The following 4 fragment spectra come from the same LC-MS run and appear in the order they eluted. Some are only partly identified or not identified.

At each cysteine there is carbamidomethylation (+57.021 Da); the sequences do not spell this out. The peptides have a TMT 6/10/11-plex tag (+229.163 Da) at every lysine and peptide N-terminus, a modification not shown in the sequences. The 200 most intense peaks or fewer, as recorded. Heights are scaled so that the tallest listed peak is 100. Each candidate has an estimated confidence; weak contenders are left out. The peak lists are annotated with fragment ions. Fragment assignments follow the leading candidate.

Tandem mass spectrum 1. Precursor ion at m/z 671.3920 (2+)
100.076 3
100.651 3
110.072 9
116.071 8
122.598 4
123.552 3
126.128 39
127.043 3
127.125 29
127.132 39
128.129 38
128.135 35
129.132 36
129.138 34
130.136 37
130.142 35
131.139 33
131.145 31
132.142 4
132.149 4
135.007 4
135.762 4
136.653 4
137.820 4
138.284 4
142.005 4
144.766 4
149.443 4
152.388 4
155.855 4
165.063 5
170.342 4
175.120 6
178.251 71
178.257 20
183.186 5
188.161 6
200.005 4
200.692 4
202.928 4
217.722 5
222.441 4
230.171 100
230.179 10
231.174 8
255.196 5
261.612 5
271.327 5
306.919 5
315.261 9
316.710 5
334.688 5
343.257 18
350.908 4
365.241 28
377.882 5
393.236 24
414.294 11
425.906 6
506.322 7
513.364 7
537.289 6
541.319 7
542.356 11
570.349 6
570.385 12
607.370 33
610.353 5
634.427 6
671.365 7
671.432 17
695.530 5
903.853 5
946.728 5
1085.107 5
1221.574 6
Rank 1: unassigned

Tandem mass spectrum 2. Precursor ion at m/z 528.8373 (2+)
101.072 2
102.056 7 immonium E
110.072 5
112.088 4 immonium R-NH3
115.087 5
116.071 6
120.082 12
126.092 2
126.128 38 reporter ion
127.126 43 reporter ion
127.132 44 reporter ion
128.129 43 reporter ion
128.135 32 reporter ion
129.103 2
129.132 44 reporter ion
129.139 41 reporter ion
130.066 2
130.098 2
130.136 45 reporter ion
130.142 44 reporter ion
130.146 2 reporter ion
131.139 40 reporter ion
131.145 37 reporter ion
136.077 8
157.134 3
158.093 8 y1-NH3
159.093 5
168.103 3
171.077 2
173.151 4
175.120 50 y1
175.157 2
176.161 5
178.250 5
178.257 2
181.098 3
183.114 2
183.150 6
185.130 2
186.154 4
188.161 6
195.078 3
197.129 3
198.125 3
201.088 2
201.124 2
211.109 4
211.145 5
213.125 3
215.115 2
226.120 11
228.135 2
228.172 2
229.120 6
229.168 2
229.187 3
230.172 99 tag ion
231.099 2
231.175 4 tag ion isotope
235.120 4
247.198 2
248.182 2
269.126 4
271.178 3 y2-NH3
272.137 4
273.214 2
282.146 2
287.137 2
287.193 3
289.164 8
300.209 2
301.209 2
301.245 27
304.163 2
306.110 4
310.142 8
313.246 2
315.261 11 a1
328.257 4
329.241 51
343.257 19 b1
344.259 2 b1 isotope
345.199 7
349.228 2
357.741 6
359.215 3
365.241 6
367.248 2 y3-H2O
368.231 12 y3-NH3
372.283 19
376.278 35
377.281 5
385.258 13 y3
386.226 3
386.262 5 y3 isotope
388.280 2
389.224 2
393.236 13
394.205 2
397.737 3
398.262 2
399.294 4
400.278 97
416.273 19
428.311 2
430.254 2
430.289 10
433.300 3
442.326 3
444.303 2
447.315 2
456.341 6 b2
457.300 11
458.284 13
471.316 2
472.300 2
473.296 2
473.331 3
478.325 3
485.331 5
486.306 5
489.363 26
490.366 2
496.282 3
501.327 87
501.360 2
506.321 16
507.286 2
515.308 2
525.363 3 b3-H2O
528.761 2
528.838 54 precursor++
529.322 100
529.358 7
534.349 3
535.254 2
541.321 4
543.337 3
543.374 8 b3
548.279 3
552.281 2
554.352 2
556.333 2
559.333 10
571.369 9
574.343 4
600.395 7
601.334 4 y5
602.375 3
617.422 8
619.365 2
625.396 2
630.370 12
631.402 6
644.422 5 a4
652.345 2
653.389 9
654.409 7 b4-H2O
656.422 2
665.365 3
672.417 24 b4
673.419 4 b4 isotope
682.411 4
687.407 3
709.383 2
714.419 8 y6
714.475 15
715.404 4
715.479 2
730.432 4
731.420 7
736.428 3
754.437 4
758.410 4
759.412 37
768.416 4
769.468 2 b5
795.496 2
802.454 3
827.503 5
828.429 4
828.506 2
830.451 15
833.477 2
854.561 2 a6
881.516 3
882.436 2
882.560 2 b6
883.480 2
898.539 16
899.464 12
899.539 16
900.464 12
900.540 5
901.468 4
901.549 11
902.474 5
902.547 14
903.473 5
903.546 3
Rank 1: LISEPIR
Conf.: 40%

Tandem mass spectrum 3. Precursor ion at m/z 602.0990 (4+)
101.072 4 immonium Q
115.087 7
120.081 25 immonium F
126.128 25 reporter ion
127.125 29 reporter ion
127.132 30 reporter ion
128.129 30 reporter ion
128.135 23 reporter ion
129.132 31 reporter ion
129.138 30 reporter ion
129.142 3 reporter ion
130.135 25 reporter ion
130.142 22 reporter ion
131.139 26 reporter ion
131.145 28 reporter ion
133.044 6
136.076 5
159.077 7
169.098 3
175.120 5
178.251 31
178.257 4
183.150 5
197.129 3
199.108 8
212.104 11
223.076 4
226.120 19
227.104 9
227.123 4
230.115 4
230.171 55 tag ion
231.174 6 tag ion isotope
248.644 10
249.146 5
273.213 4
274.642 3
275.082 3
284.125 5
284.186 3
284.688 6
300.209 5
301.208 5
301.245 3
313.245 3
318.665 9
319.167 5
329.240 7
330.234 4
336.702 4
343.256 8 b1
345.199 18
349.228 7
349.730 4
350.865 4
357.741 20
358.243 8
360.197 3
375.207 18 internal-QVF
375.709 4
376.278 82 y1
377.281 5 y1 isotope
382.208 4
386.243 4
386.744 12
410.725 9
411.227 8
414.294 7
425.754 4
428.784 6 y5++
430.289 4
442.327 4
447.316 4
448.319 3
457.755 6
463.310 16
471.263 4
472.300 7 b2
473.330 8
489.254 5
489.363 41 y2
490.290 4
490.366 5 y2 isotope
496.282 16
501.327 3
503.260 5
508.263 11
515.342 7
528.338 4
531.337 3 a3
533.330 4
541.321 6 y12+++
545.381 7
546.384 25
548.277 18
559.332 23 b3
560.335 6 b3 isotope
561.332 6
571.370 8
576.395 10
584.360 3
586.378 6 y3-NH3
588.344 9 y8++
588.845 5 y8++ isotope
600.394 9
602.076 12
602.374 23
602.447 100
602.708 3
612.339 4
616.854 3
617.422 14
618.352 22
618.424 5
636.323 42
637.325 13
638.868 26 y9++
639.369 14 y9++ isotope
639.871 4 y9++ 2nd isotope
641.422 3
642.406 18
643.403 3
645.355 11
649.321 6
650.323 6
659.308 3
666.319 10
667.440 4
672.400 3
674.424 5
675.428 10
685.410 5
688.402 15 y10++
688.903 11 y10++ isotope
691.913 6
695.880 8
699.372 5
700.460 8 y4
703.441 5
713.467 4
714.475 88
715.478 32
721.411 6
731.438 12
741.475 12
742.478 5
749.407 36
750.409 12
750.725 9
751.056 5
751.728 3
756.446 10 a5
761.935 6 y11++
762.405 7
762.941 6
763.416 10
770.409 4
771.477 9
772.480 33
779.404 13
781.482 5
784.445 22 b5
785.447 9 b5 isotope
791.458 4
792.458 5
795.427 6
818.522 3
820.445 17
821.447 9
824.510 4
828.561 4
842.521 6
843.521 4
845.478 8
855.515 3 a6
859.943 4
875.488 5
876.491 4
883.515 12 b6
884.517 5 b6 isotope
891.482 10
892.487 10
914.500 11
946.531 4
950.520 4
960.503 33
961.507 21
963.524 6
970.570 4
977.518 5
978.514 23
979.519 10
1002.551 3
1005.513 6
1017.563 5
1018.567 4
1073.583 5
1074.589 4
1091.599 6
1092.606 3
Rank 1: LESPQVFVTGFDRPNLK
Conf.: 99%

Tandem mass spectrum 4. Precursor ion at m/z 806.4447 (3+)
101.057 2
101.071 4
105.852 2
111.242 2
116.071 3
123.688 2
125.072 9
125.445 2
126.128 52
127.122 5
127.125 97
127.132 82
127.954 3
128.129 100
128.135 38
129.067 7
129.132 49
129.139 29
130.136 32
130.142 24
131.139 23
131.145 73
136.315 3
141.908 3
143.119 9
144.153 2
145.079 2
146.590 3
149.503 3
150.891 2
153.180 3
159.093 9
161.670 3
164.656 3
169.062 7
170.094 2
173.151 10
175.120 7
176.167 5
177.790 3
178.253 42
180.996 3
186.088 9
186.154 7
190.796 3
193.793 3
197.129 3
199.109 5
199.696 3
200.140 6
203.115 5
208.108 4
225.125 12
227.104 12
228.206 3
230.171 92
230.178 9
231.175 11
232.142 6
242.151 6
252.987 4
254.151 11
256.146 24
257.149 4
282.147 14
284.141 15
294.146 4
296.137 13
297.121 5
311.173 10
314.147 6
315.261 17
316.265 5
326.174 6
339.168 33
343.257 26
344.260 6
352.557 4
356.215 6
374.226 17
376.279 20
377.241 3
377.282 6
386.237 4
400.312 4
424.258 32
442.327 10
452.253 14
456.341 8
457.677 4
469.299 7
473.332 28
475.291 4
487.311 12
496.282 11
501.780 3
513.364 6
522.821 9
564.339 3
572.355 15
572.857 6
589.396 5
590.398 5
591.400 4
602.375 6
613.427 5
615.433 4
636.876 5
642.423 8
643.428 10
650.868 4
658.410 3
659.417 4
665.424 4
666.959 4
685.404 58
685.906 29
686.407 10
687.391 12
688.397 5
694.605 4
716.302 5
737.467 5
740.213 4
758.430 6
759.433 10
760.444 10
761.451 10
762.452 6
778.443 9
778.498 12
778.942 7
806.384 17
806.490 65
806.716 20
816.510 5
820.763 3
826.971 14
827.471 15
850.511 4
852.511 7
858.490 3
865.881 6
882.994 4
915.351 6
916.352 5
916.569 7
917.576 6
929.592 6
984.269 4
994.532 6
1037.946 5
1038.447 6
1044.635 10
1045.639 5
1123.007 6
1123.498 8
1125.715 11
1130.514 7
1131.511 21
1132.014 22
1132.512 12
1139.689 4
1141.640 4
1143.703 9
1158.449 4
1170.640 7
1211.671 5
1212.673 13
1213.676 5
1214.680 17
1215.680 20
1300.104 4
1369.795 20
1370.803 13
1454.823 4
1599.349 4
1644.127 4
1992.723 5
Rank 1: no peptide assigned

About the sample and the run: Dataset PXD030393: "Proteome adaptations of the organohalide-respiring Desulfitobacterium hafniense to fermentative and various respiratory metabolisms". Biological source: Desulfitobacterium hafniense DCB-2. Sample conditions: strain: DCB-2; material: cells; extract: OFF-Gel peptide fraction; fraction: 07. The proteins had been digested by trypsin. Measured on Orbitrap Fusion Lumos (HCD).